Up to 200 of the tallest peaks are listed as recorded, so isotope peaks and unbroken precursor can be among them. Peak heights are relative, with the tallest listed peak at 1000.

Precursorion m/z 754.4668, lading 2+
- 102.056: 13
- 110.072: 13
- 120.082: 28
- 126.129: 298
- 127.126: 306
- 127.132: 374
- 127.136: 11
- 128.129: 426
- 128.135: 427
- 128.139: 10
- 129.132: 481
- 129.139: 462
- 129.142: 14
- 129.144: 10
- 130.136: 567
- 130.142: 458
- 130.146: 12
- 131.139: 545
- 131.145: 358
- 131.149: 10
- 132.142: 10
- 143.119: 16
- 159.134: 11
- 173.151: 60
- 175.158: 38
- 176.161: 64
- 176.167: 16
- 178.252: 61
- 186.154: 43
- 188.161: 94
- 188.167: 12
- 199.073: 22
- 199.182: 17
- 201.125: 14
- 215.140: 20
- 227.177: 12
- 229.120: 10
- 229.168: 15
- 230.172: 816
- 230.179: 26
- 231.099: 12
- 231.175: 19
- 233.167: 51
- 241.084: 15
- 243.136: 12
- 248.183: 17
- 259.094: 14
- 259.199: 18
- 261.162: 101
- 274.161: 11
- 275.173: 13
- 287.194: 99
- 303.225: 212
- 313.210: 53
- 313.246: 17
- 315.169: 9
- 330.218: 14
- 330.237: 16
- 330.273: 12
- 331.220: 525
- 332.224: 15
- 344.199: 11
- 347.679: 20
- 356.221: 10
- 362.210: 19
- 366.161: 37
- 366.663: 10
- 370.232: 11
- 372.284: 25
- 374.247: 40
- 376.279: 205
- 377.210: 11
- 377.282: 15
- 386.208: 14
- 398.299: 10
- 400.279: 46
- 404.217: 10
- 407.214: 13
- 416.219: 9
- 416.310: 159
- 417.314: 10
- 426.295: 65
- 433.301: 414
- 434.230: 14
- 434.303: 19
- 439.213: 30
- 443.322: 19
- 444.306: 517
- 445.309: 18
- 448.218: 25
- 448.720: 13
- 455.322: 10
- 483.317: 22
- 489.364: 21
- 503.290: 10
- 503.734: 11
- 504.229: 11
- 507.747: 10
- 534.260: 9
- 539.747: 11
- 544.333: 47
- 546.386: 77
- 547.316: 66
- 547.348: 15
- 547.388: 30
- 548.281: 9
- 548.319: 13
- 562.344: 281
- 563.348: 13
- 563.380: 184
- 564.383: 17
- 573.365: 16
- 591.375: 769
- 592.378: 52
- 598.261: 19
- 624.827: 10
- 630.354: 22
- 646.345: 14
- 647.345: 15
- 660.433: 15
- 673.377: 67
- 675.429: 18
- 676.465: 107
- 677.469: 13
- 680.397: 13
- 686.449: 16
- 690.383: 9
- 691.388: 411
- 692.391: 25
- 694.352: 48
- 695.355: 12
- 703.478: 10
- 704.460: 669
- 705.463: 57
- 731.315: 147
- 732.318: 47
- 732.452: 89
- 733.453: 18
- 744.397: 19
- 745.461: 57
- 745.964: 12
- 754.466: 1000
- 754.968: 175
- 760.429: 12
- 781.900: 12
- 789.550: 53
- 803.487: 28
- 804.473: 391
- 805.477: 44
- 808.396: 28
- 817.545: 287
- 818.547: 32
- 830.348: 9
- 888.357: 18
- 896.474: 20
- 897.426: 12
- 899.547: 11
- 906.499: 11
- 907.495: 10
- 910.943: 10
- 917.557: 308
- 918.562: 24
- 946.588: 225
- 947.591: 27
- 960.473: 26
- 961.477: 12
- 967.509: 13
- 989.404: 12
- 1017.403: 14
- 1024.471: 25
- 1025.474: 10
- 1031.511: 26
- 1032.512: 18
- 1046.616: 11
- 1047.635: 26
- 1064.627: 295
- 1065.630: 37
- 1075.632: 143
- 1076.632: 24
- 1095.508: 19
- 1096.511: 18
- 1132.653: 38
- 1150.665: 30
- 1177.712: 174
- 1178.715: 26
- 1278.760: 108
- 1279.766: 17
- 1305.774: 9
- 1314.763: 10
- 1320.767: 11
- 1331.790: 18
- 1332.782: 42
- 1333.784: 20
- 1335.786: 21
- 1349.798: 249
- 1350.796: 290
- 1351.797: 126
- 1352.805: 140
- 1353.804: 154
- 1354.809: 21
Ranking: {"(+229.16)-TLFLIEEGK(+229.16)": "very high, 99%"}
PTMs: a TMT 6/10/11-plex tag on the N-terminus and a TMT 6/10/11-plex tag on K9 | Monoisotopic mass: 1506.9063 Da | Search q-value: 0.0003 | From protein: Dinitrogenase iron-molybdenum cofactor biosynthesis protein (Dhaf_2758, B8FWH1) | Residues: 25-33 | Organism: Desulfitobacterium hafniense
Marked peaks: 376.279 [y1], 433.301 [y2], 562.344 [y3], 691.388 [y4], 804.473 [y5], 917.557 [y6], 1064.627 [y7], 1177.712 [y8], 331.220 [b1], 444.306 [b2], 591.375 [b3], 704.460 [b4], 817.545 [b5], 946.588 [b6], 1075.632 [b7], 1132.653 [b8], 544.333 [y3-H2O], 673.377 [y4-H2O], 899.547 [y6-H2O], 1046.616 [y7-H2O], 426.295 [b2-H2O], 573.365 [b3-H2O], 686.449 [b4-H2O], 303.225 [a1], 416.310 [a2], 563.380 [a3], 676.465 [a4], 789.550 [a5], 1047.635 [a7], 745.461 [parent-H2O(2+)], 754.466 [parent(2+)], 199.182 [int. LI-CO], 215.140 [int. IE-CO], 227.177 [int. LI], 231.099 [int. EE-CO], 233.167 [int. LF-CO], 241.084 [int. EE-H2O], 243.136 [int. IE], 259.094 [int. EE], 261.162 [int. LF], 356.221 [int. LIE], 374.247 [int. LFL], 503.290 [int. FLIE], 102.056 [E immonium], 120.082 [F immonium], 230.172 [cleaved tag], 126.129 [reporter], 127.126 [reporter], 127.132 [reporter], 127.136 [reporter], 128.129 [reporter], 128.135 [reporter], 128.139 [reporter], 129.132 [reporter], 129.139 [reporter], 129.142 [reporter], 129.144 [reporter], 130.136 [reporter], 130.142 [reporter], 130.146 [reporter], 131.139 [reporter], 131.145 [reporter], 131.149 [reporter], 132.142 [reporter M+1], 231.175 [cleaved tag M+1], 332.224 [b1 M+1], 377.282 [y1 M+1], 417.314 [a2 M+1], 434.303 [y2 M+1], 445.309 [b2 M+1], 563.348 [y3 M+1], 564.383 [a3 M+1], 592.378 [b3 M+1], 677.469 [a4 M+1], 692.391 [y4 M+1], 705.463 [b4 M+1], 745.964 [parent-H2O(2+) M+1], 754.968 [parent(2+) M+1], 805.477 [y5 M+1], 818.547 [b5 M+1], 918.562 [y6 M+1], 947.591 [b6 M+1], 1065.630 [y7 M+1], 1076.632 [b7 M+1], 1178.715 [y8 M+1]

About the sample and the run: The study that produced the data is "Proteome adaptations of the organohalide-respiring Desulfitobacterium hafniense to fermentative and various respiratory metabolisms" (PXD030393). The biological material was derived from Desulfitobacterium hafniense DCB-2. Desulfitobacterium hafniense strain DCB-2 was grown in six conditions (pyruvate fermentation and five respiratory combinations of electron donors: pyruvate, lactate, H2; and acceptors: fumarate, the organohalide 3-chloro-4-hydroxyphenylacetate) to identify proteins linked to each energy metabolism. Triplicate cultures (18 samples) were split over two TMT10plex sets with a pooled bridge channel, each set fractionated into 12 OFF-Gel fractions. Digestion of the proteins employed trypsin. These are HCD spectra acquired on Orbitrap Fusion Lumos.